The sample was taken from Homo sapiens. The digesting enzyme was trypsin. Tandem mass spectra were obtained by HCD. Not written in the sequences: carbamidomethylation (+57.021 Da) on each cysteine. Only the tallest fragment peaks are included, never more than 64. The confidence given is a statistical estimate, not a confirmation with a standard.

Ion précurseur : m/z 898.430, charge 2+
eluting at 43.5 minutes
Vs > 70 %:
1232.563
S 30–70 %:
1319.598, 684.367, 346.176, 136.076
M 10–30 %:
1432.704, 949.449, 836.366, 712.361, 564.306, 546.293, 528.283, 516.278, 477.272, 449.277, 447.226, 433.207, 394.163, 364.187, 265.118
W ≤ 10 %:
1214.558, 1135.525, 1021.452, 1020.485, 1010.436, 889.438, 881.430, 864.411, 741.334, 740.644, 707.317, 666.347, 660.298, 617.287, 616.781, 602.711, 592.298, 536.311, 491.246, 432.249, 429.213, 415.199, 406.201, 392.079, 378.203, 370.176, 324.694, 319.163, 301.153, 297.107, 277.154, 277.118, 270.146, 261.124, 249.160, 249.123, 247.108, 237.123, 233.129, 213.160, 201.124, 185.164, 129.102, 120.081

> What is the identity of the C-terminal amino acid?
K, lysine.

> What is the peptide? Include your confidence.
VTYLSPDAIEDTESQK
Estimated confidence: 0.99

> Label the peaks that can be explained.
129.10  y1-H2O
136.08  imm Y
201.12  b2
237.12  internal TY-CO
247.11  internal TY-H2O
249.16  internal YL-CO
265.12  internal TY
277.15  internal YL
346.18  b3-H2O
364.19  b3
378.20  internal TYL
449.28  a4
477.27  b4
491.25  y4
536.31  a5
546.29  b5-H2O
564.31  b5
592.30  y5
616.78  y11++
617.29  y11++ iso1
660.30  y12++
707.32  y6
836.37  y7
889.44  p-H2O++
949.45  y8
1020.49  y9
1135.53  y10
1214.56  y11-H2O
1232.56  y11
1319.60  y12